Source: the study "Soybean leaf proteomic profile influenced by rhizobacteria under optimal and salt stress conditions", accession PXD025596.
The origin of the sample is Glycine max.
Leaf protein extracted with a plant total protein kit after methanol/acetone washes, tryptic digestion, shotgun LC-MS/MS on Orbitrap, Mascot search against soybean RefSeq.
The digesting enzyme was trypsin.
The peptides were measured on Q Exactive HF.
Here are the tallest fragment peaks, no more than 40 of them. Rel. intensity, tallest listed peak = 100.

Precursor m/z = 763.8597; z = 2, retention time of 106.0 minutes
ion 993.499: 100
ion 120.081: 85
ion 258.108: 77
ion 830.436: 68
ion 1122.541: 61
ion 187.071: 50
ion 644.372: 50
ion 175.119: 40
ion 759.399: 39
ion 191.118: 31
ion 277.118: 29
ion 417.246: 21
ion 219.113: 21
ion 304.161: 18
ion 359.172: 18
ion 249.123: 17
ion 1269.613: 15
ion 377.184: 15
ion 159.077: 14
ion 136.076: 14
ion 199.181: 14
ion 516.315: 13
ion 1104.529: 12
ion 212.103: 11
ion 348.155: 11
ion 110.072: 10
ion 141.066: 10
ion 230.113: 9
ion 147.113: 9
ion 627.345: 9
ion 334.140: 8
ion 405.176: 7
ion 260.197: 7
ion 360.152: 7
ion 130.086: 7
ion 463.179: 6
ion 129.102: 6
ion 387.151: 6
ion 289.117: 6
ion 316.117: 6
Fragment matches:
175.119 → y1 +R
304.161 → y2 +E
417.246 → y3 +L
516.315 → y4 +V
644.372 → y5 +Q
759.399 → y6 +D
830.436 → y7 +A
993.499 → y8 +Y
1122.541 → y9 +E
1269.613 → y10 +F
187.071 → b2 +AD
258.108 → b3 +A
405.176 → b4 +F
627.345 → y5-NH3
1104.529 → y9-H2O
159.077 → a2
230.113 → a3
377.184 → a4
191.118 → internal AF-CO
219.113 → internal AF
249.123 → internal FE-CO
277.118 → internal FE
334.140 → internal DAF
348.155 → internal AFE
463.179 → internal DAFE
120.081 → immonium F
136.076 → immonium Y
Top candidate: ADAFEYADQVLER
Estimated probability: 99%
Lower-ranked matches: none
PTMs: none
Elemental formula: C67H99N17O24
Calculated mass: 1525.7049 Da
Precursor mass error: -0.0 ppm
Cleavages seen: 11 of 12
Observed mass: 1525.705 Da